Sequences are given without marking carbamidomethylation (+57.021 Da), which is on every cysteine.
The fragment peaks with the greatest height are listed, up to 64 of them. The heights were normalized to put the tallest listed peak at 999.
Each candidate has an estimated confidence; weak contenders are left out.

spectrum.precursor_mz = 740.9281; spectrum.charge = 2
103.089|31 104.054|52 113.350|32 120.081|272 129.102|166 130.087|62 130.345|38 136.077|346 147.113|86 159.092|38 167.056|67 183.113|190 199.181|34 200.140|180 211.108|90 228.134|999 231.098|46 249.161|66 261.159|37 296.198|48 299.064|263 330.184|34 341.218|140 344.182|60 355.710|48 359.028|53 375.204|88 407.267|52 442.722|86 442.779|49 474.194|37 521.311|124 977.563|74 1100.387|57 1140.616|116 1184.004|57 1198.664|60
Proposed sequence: LNIYTELINFLK
Estimated probability: 0.99
Calculated monoisotopic mass: 1479.8337 Da
Precursor mass error: +5.4 ppm
Explained intensity: 69%
Cleavages seen: 6 of 11
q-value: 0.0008
Order taken from the database: L1-N2, T5-I8, F10-L11
Fragment assignments:
b2+ 228.13
immonium Y 136.08
immonium F 120.08
a2+ 200.14
y1-H2O+ 129.10
b3+ 341.22
y4+ 521.31
y9+ 1140.62
b2-NH3+ 211.11
internal INF 375.20
y1+ 147.11
y8+ 977.56
y1-NH3+ 130.09
internal TEL 344.18
y3+ 407.27
internal TE 231.10
internal FL 261.16

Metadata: Recorded for this sample: material: cell pellet. Digest: trypsin. Data were collected on Q Exactive.